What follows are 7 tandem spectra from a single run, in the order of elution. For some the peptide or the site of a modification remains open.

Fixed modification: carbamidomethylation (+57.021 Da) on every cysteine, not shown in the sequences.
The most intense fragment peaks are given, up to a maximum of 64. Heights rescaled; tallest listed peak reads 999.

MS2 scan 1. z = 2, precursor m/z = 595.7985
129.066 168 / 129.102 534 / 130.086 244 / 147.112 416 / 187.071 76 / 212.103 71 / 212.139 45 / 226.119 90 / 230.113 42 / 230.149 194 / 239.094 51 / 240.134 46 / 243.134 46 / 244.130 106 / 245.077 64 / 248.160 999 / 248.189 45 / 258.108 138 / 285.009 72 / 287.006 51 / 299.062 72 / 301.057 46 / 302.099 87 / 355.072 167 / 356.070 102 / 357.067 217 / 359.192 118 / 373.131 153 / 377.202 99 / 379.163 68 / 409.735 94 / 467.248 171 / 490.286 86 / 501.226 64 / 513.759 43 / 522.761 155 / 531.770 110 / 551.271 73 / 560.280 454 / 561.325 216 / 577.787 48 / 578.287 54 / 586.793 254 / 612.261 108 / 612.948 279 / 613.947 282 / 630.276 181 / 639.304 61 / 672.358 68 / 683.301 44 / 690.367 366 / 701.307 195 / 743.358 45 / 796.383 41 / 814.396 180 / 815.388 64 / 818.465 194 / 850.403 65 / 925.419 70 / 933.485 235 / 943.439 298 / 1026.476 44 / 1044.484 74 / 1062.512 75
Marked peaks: 129.07 is b2, 129.10 is y1-H2O, 130.09 is y1-NH3, 147.11 is y1, 187.07 is GE internal, 230.11 is a3, 230.15 is y2-H2O, 243.13 is LE internal, 244.13 is DK internal, 245.08 is ED internal, 248.16 is y2, 258.11 is b3, 302.10 is GED internal, 359.19 is y3-H2O, 373.13 is b4, 377.20 is y3, 409.74 is y7^2, 467.25 is y8^2, 490.29 is y4, 501.23 is b5, 522.76 is y9-H2O^2, 531.77 is y9^2, 551.27 is y10-H2O^2, 560.28 is y10^2, 561.33 is y5, 586.79 is prec-H2O^2, 612.26 is b6-H2O, 630.28 is b6, 672.36 is y6-H2O, 683.30 is b7-H2O, 690.37 is y6, 701.31 is b7, 796.38 is b8-H2O, 814.40 is b8, 818.47 is y7, 925.42 is b9-H2O, 933.49 is y8, 943.44 is b9, 1026.48 is b10-H2O, 1044.48 is b10
Putative peptide: AGEDKEALETK
Certainty: high, 99%
Also possible: none
Monoisotopic mass: 1189.5826 Da
Share of listed intensity explained: 77%
Bonds covered: 10 of 10

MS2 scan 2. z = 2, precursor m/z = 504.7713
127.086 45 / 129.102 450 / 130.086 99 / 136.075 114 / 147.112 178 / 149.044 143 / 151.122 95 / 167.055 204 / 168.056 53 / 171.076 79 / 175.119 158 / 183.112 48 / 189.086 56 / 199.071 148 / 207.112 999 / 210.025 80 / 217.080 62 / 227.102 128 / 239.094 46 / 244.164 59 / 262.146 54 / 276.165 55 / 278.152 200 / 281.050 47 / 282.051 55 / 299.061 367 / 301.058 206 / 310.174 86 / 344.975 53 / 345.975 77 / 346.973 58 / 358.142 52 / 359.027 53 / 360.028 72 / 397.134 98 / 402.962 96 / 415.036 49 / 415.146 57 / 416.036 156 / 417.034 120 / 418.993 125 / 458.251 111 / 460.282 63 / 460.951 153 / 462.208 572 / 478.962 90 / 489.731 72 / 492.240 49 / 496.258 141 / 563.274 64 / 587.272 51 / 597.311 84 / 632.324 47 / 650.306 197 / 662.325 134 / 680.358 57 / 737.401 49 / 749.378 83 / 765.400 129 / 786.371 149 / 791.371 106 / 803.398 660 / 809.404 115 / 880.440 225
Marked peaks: 129.10 is y1-H2O, 130.09 is y1-NH3, 136.08 is Y immonium, 147.11 is y1, 183.11 is b2-NH3, 276.17 is y4^2, 310.17 is y2, 496.26 is prec-NH3^2, 680.36 is y5, 809.40 is y6, 880.44 is y7
Putative peptide: KAEELQYK
Certainty: fairly high, 90%
Also possible: none
Monoisotopic mass: 1007.5288 Da
Share of listed intensity explained: 18%
Bonds covered: 6 of 7

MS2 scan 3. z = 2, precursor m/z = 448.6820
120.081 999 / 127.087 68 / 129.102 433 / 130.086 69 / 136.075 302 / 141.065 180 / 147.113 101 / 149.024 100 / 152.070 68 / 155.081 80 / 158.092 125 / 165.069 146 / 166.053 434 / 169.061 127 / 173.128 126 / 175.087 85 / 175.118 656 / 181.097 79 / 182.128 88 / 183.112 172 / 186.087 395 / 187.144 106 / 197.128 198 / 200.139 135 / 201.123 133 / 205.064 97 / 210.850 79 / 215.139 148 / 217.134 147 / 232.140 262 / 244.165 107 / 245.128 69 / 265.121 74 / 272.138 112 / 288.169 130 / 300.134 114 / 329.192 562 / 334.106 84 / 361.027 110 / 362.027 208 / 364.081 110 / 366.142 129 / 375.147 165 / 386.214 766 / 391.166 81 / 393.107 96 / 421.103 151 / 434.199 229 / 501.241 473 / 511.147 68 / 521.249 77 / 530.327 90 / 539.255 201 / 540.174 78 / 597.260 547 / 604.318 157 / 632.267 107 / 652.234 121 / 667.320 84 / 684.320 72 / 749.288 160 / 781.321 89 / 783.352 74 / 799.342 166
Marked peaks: no assignments
Putative peptide: unassigned

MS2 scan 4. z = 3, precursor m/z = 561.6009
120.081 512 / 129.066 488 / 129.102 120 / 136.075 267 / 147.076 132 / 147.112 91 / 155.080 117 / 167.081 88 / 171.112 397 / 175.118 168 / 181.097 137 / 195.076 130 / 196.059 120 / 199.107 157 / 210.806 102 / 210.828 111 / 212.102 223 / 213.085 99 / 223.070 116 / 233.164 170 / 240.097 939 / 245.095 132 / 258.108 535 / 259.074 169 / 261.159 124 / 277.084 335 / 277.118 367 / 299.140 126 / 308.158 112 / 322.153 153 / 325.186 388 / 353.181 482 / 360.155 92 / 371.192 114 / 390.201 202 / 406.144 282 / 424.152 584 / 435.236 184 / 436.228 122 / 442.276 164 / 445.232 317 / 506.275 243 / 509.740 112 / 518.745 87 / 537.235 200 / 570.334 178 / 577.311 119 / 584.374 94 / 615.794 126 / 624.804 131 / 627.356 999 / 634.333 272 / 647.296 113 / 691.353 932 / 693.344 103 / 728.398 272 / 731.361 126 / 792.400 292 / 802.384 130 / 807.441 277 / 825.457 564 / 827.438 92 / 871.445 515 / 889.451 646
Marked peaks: 120.08 is F immonium, 129.07 is GA internal, 171.11 is PT-CO internal, 175.12 is y1, 181.10 is PT-H2O internal, 199.11 is PT internal, 233.16 is IF-CO internal, 240.10 is b2-H2O, 245.10 is M[Oxidation]P internal, 258.11 is b2, 259.07 is EM[Oxidation]-H2O internal, 261.16 is IF internal, 277.08 is EM[Oxidation] internal, 277.12 is FE internal, 322.15 is y2, 353.18 is b3-H2O, 371.19 is b3, 390.20 is IFE internal, 406.14 is FEM[Oxidation]-H2O internal, 424.15 is FEM[Oxidation] internal, 435.24 is y3, 436.23 is y9-H2O^2, 442.28 is y4-CH4SO, 445.23 is y9^2, 506.28 is y4, 509.74 is y10-H2O^2, 518.75 is y10^2, 537.24 is IFEM[Oxidation] internal, 570.33 is y6-CH4SO, 577.31 is y5, 627.36 is y7-CH4SO, 634.33 is y6, 647.30 is b5, 691.35 is y7, 728.40 is y8-CH4SO, 792.40 is y8, 825.46 is y9-CH4SO, 871.45 is y9-H2O, 889.45 is y9
Putative peptide: EQIFEM[Oxidation]PTGGAAIM[Oxidation]R
Certainty: high, 99%
Also possible: none
Monoisotopic mass: 1681.7804 Da
Share of listed intensity explained: 78%
Bonds covered: 12 of 14

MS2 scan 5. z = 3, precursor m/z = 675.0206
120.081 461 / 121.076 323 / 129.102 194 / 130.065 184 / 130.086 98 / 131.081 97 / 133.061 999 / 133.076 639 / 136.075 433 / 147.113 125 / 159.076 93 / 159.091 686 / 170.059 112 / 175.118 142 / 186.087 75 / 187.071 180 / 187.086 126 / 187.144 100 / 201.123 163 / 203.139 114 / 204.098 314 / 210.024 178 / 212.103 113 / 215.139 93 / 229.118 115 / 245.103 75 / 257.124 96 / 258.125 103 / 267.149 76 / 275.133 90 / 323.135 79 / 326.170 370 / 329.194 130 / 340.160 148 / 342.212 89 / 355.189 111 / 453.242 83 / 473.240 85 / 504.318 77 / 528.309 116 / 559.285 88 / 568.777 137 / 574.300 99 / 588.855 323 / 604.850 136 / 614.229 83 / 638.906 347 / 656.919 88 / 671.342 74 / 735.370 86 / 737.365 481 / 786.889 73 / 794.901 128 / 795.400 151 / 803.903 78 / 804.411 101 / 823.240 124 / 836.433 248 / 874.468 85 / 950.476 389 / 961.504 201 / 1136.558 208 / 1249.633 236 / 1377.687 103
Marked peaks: no assignments
Putative peptide: unassigned

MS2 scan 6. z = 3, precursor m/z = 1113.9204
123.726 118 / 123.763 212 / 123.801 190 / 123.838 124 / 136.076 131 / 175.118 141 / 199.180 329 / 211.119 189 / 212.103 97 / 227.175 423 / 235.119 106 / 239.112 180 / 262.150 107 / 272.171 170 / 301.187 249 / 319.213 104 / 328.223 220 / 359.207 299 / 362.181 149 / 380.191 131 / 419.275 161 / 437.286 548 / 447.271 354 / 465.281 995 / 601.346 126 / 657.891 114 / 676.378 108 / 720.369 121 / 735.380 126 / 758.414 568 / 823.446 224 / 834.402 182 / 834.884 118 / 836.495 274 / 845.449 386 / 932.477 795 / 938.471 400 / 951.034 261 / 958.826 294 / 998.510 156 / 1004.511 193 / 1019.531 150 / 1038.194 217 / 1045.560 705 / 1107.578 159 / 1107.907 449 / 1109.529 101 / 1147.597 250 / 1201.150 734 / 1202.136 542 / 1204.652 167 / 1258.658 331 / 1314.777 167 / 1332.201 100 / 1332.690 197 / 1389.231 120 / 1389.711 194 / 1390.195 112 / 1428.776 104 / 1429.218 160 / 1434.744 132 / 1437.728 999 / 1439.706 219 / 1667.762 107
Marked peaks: no assignments
Putative peptide: unassigned

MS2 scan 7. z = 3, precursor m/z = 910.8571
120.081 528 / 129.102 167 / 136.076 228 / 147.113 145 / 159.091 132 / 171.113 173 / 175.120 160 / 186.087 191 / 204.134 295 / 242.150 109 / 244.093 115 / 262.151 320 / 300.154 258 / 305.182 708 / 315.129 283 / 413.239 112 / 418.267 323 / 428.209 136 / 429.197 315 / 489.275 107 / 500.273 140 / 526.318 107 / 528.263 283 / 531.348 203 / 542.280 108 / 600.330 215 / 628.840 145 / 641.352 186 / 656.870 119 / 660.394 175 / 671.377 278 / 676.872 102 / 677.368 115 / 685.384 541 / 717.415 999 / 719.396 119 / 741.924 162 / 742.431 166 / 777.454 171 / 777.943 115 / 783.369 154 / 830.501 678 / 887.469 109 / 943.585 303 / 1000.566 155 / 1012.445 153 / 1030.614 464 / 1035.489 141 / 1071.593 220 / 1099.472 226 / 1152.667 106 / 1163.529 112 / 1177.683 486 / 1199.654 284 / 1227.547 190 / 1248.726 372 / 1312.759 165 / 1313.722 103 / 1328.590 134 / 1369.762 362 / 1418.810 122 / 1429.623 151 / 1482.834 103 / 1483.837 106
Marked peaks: 120.08 is F immonium, 129.10 is y1-H2O, 147.11 is y1, 171.11 is LG internal, 186.09 is b2, 204.13 is y2, 242.15 is QL internal, 244.09 is NE internal, 300.15 is IGE internal, 305.18 is y3, 315.13 is b3, 413.24 is LIGE internal, 418.27 is y4, 428.21 is b4, 531.35 is y5, 600.33 is b11^2, 656.87 is b12^2, 660.39 is y6, 676.87 is b13-NH3^2, 677.37 is b13-NH3^2 iso1, 685.38 is b13^2, 717.42 is y7, 741.92 is b14^2, 742.43 is b14^2 iso1, 777.45 is b15^2, 830.50 is y8, 887.47 is b8, 943.59 is y9, 1000.57 is b9, 1030.61 is y10, 1071.59 is b10, 1177.68 is y11, 1199.65 is b11, 1248.73 is y12, 1369.76 is b13, 1418.81 is y14, 1482.83 is b14, 1483.84 is b14 iso1
Putative peptide: ANELFVGRLAQLGIAFSLIGEIITGK
Certainty: high, 99%
Also possible: none
Monoisotopic mass: 2729.5480 Da
Share of listed intensity explained: 70%
Bonds covered: 21 of 25

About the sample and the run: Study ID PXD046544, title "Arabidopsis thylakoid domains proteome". This sample is of Arabidopsis thaliana origin. Recorded for this sample: strain: Col-0; genotype: wild type; material: thylakoid grana fraction. Digestion was done with trypsin. Spectra from Q Exactive, fragmentation method HCD.